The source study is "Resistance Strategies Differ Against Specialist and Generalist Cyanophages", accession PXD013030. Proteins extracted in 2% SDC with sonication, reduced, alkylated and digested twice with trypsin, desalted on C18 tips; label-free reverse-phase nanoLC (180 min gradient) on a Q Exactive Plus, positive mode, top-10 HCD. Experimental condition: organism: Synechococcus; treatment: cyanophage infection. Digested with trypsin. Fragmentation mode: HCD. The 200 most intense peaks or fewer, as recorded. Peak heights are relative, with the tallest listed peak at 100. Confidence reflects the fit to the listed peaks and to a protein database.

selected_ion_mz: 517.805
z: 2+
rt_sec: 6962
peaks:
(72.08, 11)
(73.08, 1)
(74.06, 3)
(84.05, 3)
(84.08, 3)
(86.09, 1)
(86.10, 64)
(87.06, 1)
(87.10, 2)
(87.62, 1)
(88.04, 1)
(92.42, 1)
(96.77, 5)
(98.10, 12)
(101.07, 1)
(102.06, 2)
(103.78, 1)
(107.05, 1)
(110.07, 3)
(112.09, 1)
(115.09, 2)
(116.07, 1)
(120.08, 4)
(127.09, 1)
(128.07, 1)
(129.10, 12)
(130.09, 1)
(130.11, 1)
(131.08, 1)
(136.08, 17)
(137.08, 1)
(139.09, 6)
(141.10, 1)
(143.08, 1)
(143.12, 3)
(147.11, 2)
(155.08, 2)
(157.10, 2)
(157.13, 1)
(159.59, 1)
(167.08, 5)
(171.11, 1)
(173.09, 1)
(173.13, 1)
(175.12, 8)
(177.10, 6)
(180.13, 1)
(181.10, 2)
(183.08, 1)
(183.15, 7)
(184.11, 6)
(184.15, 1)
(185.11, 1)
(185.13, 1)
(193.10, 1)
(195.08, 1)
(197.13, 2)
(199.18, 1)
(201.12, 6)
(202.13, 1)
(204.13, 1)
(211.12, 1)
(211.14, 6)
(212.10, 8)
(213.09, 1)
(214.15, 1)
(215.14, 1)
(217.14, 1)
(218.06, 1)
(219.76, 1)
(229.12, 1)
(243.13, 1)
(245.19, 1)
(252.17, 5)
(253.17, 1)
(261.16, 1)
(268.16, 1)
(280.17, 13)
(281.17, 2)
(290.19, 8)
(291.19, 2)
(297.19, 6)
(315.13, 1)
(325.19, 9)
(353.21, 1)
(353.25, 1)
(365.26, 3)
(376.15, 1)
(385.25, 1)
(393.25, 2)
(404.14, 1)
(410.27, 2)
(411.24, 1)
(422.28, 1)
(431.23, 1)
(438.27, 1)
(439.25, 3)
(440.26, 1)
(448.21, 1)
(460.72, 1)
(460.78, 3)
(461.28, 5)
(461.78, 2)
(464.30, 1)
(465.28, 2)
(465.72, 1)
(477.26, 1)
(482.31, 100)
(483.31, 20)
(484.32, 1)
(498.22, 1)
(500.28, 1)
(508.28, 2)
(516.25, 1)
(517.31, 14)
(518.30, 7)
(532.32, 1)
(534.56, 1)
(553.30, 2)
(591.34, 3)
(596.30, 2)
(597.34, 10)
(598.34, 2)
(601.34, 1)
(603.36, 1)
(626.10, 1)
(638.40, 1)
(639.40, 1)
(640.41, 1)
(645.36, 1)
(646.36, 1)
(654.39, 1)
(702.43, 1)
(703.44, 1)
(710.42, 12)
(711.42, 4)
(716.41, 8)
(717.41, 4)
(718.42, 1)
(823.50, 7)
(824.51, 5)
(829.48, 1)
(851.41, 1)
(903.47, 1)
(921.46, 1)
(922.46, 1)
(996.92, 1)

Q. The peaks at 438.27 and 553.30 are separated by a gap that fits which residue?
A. The step is 115.03; aspartate (D) has residue mass 115.03 and matches it.

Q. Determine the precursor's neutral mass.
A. The value is 1033.595 Da, the product of (m/z − 1.00728) and 2.

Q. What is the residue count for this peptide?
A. A total of 9 residues.

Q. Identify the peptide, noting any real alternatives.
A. (+57.02)-GPIIDPPIR [probable]

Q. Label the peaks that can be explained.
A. 482.31 is y4 | 86.10 is L/I immonium | 483.31 is y4 isotope | 710.42 is y6 | 597.34 is y5 | 325.19 is b3 | 212.10 is b2 | 175.12 is y1 | 823.50 is y7 | 183.15 is PI-CO internal | 201.12 is ID-CO internal | 184.11 is a2 | 297.19 is a3 | 211.14 is PI internal | 824.51 is y7 isotope | 711.42 is y6 isotope | 460.78 is y8++ | 439.25 is PIID internal | 553.30 is b5 | 598.34 is y5 isotope | 465.28 is y4-NH3 | 410.27 is a4 | 87.10 is L/I immonium isotope | 229.12 is ID internal | 484.32 is y4 2nd isotope | 385.25 is y3 | 87.06 is a1 | 184.15 is PI-CO internal isotope | 438.27 is b4 | 185.11 is a2 isotope | 464.30 is y4-H2O | 440.26 is PIID internal isotope | 213.09 is DP internal | 88.04 is D immonium | 112.09 is R-NH3 immonium | 202.13 is ID-CO internal isotope

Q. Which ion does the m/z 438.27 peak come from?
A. m/z 438.27 is identified as b4, representing the first 4 residues (GPII), charge 1+.